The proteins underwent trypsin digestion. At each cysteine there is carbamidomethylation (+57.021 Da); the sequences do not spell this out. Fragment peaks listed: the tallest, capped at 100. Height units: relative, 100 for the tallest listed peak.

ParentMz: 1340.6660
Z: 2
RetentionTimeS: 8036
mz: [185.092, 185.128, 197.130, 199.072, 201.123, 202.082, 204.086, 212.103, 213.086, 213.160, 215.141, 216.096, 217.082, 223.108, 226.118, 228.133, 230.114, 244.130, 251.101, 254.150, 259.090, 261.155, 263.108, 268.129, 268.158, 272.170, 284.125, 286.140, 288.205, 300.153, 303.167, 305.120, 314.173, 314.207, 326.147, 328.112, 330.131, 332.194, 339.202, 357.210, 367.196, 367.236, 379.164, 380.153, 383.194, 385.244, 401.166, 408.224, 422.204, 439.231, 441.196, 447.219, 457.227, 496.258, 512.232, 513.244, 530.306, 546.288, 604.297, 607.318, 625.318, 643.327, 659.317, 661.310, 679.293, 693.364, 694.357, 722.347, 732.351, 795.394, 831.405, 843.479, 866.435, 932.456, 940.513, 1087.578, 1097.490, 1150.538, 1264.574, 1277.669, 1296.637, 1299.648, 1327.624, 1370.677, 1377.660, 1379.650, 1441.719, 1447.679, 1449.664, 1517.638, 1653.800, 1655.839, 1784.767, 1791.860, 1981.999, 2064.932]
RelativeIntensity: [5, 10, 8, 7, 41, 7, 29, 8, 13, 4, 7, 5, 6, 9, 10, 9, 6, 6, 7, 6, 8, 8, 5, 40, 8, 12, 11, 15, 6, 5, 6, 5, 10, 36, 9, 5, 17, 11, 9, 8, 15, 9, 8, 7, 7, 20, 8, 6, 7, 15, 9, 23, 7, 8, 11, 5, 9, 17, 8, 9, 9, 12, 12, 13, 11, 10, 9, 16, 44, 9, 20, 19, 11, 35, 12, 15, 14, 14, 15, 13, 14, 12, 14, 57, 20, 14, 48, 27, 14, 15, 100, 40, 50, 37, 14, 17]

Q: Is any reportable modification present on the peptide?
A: Modifications to report: none.

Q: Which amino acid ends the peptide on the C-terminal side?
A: K (lysine).

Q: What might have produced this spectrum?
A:
- SILAEEPSTVPDAPNNLTVADVDANK, probability 99%

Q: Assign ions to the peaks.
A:
201.123  b2
244.130  y2-NH3
261.155  y2
268.129  internal-PST-H2O
284.125  internal-PDA
286.140  internal-PST
314.173  internal-LAE
314.207  b3
326.147  internal-PNN
330.131  internal-AEE
332.194  y3
367.236  b4-H2O
383.194  internal-VPDA
385.244  b4
401.166  internal-ADVD
439.231  internal-PNNL
447.219  y4
546.288  y5
625.318  b6-H2O
643.327  b6
661.310  y6
732.351  y7
932.456  y9
1370.677  y13
1441.719  y14
1653.800  y16

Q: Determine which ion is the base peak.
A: The ion y16 gives the peak at m/z 1653.800; it corresponds to the last 16 residues (PDAPNNLTVADVDANK), charge 1+.

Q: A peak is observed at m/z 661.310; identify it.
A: The signal at m/z 661.310 corresponds to y6, namely the last 6 residues (DVDANK), charge 1+.

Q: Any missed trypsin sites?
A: Zero.

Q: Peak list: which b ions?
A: b2, b3, b4 and b6.